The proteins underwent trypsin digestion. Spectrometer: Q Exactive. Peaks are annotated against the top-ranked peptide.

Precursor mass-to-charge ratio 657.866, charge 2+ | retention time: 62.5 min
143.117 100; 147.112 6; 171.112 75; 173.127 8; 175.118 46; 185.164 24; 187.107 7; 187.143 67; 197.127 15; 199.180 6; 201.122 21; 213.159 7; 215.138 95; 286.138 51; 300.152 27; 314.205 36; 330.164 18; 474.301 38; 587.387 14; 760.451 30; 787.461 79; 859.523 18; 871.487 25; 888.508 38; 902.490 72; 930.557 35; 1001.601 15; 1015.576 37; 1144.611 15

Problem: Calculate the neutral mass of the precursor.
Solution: Computed: 1313.717 Da. Method: (m/z − 1.00728) × 2.

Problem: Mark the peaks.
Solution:
| m/z | ion |
|---|---|
| 175.12 | y1 |
| 474.30 | y4 |
| 587.39 | y5 |
| 787.46 | y7 |
| 902.49 | y8 |
| 1015.58 | y9 |
| 1144.61 | y10 |
| 171.11 | b2 |
| 300.15 | b3 |
| 143.12 | a2 |
| 173.13 | internal-IS-CO |
| 185.16 | internal-IV-CO |
| 201.12 | internal-IS |
| 213.16 | internal-IV |
| 314.21 | internal-ISI |

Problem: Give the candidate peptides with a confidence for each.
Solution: GIELDEAISIVR - 99%

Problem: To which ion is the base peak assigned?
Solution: The signal at m/z 143.117 is annotated a2: the first 2 residues (GI), charge 1+, minus CO.

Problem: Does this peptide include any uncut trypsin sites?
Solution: There are none.